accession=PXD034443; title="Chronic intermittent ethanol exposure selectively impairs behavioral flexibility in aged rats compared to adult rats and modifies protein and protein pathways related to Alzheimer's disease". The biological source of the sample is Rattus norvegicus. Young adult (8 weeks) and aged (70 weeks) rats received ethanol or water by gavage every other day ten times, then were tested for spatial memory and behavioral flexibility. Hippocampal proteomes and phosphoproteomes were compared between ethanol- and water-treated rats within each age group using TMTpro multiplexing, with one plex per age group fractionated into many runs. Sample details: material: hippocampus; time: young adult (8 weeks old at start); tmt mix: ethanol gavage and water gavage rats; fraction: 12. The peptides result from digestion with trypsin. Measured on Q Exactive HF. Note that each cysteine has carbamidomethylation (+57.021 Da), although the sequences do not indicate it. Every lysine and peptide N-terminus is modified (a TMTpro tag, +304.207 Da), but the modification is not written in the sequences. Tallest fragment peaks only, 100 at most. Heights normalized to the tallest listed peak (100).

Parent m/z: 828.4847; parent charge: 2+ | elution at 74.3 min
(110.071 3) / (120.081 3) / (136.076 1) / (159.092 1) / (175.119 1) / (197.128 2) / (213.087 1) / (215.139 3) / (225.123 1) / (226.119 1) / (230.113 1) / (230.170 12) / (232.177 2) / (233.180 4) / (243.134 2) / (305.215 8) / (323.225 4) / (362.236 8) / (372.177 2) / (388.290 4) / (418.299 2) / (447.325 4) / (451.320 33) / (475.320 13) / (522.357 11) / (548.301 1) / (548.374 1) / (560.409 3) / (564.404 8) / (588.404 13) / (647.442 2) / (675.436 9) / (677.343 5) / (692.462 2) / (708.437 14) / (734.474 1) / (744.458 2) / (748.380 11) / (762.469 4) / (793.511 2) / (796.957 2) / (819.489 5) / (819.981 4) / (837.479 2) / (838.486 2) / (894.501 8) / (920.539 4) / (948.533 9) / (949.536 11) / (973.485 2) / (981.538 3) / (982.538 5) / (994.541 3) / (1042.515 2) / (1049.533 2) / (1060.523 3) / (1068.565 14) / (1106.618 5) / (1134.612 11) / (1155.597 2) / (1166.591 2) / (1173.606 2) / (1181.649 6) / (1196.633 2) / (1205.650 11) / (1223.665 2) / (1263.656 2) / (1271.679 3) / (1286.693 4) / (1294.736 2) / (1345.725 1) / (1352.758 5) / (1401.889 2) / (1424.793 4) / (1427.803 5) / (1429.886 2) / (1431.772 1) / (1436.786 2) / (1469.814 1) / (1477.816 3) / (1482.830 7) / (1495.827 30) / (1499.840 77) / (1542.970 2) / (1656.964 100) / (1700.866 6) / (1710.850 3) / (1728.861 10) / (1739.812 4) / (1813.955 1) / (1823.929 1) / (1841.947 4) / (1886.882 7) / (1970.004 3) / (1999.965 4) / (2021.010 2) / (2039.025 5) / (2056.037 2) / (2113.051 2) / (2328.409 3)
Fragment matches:
451.320	y1 +K
522.357	y2 +A
708.437	y3 +W
837.479	y4 +E
894.501	y5 +G
981.538	y6 +S
1068.565	y7 +S
1181.649	y8 +L
1294.736	y9 +L
362.236	b1 +G
475.320	b2 +L
588.404	b3 +L
675.436	b4 +S
762.469	b5 +S
819.489	b6 +G
948.533	b7 +E
1134.612	b8 +W
1205.650	b9 +A
744.458	b5-H2O
447.325	a2
560.409	a3
647.442	a4
734.474	a5
920.539	a7
1106.618	a8
159.092	immonium W
305.215	whole tag
838.486	y4 isotope
949.536	b7 isotope
Interpretation: GLLSSGEWAK
Probability: 99%
Modifications: only the fixed ones | Chemical formula: C63[13C]14H124N14[15N]4O21 | Calculated monoisotopic mass: 1654.9540 Da | Mass error: +0.5 ppm | Bond coverage: 9 of 9 | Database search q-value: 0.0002 | Precursor neutral mass: 1654.955 Da | Order taken from the database: none